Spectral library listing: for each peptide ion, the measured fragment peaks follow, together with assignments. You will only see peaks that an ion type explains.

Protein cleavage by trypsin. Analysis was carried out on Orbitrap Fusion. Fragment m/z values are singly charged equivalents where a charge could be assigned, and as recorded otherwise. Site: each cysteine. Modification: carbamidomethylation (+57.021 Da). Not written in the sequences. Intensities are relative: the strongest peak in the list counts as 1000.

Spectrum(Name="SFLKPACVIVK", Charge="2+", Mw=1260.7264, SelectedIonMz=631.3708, ions=[(120.081,116,"imm. F"),(129.102,1000,"y1-H2O"),(130.087,80,"y1-NH3"),(147.113,223,"y1"),(207.113,329,"a2"),(235.108,414,"b2"),(246.180,105,"y2"),(329.128,81,"internal PAC"),(348.193,26,"b3"),(359.266,34,"y3"),(428.196,150,"internal PACV"),(541.280,142,"internal PACVI"),(786.457,620,"y7"),(804.409,31,"b7"),(914.544,104,"y8")])
Estimated probability: 99%

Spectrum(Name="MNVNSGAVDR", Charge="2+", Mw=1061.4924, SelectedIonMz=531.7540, ions=[(104.053,784,"imm. M"),(112.088,46,"imm. R-NH3"),(175.119,503,"y1"),(186.123,210,"internal NV-CO"),(214.121,109,"internal NV"),(216.098,295,"internal SGA"),(218.096,82,"a2"),(228.134,68,"internal GAV"),(229.064,229,"b2-NH3"),(246.091,973,"b2"),(290.149,47,"y2"),(345.159,95,"b3"),(389.217,56,"y3"),(517.276,216,"y5"),(604.308,602,"y6"),(701.323,146,"y7-NH3"),(718.348,1000,"y7"),(800.397,54,"y8-NH3"),(817.414,476,"y8"),(914.422,41,"y9-NH3"),(931.459,118,"y9")])
Estimated probability: 99%

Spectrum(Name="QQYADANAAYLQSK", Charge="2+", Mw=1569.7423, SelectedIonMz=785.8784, ions=[(101.072,178,"a1"),(129.102,148,"y1-H2O"),(136.076,1000,"imm. Y"),(147.113,76,"y1"),(207.113,80,"internal YA-CO"),(216.134,74,"y2-H2O"),(234.145,259,"y2"),(235.109,51,"internal YA"),(239.114,278,"b2-H2O"),(240.097,422,"b2-NH3"),(257.124,260,"b2"),(344.193,121,"y3-H2O"),(345.178,176,"y3-NH3"),(350.134,196,"internal YAD"),(362.202,193,"y3"),(372.152,70,"internal ADAN"),(402.178,80,"b3-H2O"),(403.161,497,"b3-NH3"),(420.185,66,"b3"),(474.197,92,"b4-NH3"),(475.286,267,"y4"),(588.241,37,"b5-H2O"),(589.226,119,"b5-NH3"),(606.252,38,"b5"),(638.348,234,"y5"),(709.384,221,"y6"),(773.323,44,"b7-H2O"),(780.422,86,"y7"),(844.351,36,"b8-H2O"),(845.336,54,"b8-NH3"),(894.462,88,"y8"),(915.387,142,"b9-H2O"),(965.498,222,"y9"),(1078.461,72,"b10-H2O"),(1080.521,231,"y10"),(1151.569,121,"y11"),(1314.629,132,"y12")])
Estimated probability: 99%

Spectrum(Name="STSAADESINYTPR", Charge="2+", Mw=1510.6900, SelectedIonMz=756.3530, ions=[(161.092,266,"a2"),(171.076,369,"b2-H2O"),(175.119,446,"y1"),(189.087,310,"b2"),(255.142,176,"y2-NH3"),(258.108,1000,"b3-H2O"),(272.171,538,"y2"),(329.144,456,"b4-H2O"),(373.218,387,"y3"),(650.324,658,"y5"),(763.404,238,"y6"),(850.436,706,"y7"),(979.477,315,"y8"),(1094.517,878,"y9"),(1165.528,776,"y10"),(1323.603,218,"y12")])
Estimated probability: 99%